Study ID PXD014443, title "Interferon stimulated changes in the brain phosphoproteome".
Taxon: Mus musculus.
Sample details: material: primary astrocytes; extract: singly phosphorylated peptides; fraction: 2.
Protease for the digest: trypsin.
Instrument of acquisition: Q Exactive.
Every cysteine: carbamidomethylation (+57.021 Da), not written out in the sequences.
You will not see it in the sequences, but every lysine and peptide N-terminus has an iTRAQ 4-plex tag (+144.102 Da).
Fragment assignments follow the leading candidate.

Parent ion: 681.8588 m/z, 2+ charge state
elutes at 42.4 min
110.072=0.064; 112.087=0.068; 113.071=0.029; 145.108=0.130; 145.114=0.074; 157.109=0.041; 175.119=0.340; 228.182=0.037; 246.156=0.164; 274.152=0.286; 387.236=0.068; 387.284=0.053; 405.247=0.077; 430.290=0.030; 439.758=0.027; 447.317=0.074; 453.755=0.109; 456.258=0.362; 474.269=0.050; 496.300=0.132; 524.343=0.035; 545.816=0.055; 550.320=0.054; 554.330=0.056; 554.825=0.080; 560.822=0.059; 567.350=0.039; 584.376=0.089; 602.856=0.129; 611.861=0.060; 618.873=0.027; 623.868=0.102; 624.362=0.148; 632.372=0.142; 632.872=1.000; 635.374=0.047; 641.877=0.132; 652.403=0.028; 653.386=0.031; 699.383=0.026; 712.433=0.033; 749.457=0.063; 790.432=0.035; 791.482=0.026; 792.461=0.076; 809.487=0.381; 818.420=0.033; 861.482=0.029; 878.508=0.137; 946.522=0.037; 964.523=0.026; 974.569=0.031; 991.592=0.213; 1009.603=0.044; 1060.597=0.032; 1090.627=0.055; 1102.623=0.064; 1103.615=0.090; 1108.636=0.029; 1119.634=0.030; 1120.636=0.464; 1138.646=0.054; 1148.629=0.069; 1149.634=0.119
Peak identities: precursor-98^2 632.872 | y5 809.487 | b3-98 456.258 | y1 175.119 | b1 274.152 | y7-98 991.592 | a1 246.156 | y6-98 878.508 | y7-98^2 496.300 | intact tag 145.108 | y3 584.376 | y5^2 405.247 | y5-17 792.461 | y2 447.317 | imm(R-17) 112.087 | b2 387.236 | imm(H) 110.072 | b7-98^2 545.816 | b7-98 1090.627 | int PQHK 635.374 | y1-18 157.109 | y3-17 567.350 | y4 712.433 | y2-17 430.290 | y6-98^2 439.758
Assignment: ELS(+79.97)PQHKR
ID confidence: 99%
Mods: phosphorylation on S3 | Formula: C50[13C]6H96N17[15N]2O18P | Calculated mass: 1361.7060 Da | Matched intensity: 59% | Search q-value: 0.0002